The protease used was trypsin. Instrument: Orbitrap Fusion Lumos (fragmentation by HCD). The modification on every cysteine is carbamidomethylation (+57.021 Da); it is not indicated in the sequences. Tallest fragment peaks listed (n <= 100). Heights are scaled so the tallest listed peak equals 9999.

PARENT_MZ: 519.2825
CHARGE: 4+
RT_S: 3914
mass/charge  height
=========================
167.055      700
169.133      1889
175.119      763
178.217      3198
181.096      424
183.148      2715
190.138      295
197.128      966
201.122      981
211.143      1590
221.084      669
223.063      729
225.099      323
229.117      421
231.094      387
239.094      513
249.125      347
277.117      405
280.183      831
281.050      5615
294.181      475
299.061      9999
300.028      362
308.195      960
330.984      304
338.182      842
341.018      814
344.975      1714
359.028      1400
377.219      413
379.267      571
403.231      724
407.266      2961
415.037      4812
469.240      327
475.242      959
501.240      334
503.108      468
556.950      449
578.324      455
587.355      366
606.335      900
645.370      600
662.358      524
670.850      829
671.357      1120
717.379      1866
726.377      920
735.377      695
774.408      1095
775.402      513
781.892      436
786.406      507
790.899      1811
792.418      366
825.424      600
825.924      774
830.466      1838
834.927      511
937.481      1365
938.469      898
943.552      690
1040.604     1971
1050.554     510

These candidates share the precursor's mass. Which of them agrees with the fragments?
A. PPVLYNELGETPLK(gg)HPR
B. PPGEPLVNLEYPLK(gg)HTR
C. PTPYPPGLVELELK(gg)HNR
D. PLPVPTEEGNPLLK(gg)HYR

D, PLPVPTEEGNPLLK(gg)HYR. Match counts for b and y ions: 3 for A, 1 for B, 1 for C and 13 for D.

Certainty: confident
Fragment annotation: {"b(4)+": 407.266, "a(2)+": 183.148, "y(7)+": 1040.604, "y(4)+": 717.379, "y(5)+": 830.466, "b(2)+": 211.143, "y(10)++ iso1": 671.357, "b(3)+": 308.195, "y(3)+": 475.242, "y(11)-H2O++": 726.377, "y(9)++": 606.335, "y(2)+": 338.182, "y(10)++": 670.850, "y(13)-NH3++": 825.924, "y(1)+": 175.119, "y(11)++": 735.377, "y(6)+": 943.552, "y(13)-H2O++": 825.424, "a(4)+": 379.267, "int. PVP": 294.181, "b(6)-H2O+": 587.355}